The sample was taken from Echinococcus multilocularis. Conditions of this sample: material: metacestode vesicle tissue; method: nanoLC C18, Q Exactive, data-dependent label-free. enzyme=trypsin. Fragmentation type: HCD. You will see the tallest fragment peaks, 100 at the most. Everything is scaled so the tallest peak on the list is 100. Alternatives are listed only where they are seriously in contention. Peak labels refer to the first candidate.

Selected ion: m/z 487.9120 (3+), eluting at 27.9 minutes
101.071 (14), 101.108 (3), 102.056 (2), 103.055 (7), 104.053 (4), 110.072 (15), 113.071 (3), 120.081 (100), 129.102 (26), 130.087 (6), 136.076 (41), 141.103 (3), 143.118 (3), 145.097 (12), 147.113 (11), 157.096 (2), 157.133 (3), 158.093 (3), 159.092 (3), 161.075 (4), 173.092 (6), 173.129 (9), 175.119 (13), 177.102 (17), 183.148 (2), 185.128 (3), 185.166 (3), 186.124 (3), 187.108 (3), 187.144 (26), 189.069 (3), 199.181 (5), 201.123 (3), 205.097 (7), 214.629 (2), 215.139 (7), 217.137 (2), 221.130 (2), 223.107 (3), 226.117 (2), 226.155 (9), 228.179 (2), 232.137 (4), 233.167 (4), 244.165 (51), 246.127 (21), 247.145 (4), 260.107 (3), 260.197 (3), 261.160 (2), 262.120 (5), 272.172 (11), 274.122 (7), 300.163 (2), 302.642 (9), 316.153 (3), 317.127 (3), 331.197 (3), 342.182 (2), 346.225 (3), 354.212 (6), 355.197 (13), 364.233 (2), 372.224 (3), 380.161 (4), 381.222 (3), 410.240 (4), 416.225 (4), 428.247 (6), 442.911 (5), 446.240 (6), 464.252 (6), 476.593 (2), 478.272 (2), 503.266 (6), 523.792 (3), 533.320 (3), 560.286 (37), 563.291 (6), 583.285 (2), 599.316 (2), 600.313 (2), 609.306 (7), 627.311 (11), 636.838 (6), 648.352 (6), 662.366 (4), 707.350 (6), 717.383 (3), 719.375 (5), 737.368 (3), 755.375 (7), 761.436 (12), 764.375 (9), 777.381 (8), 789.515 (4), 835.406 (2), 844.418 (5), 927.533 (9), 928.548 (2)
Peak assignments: y1 +K at 147.113, y2 +P at 244.165, y3 +Q at 372.224, y4 +M at 503.266, y5 +G at 560.286, y6 +F at 707.350, y7 +G at 764.375, y8 +A at 835.406, b4 at 464.252, b5 +Y at 627.311, b7 +AG at 755.375, y1-18 at 129.102, y1-17 at 130.087, y2-18 at 226.155, y3-18 at 354.212, y3-17 at 355.197, b4-18 at 446.240, b5-18 at 609.306, b7-18 at 737.368, a1 at 101.108, a5 at 599.316, internal GM-28 at 161.075, internal GF-28 at 177.102, internal GM at 189.069, internal GF at 205.097, internal QP at 226.117, internal MQ at 260.107, internal GFG at 262.120, internal GMQ at 317.127, Imm-Q at 101.071, Imm-M at 104.053, Imm-F at 120.081, Imm-Y at 136.076
Candidate sequences:
#1 KTFSYAGFGMQPK	99%
Modified residues: none | Formula: C68H100N16O18S | Error: +1.3 ppm | Backbone bonds with an ion: 9 of 12 | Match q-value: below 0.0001 | Protein: T-complex protein 1 subunit eta (EmuJ_000576700, A0A068Y841) | Position in protein: 218-230 | Protein's organism: Echinococcus multilocularis | Neutral mass: 1460.714 Da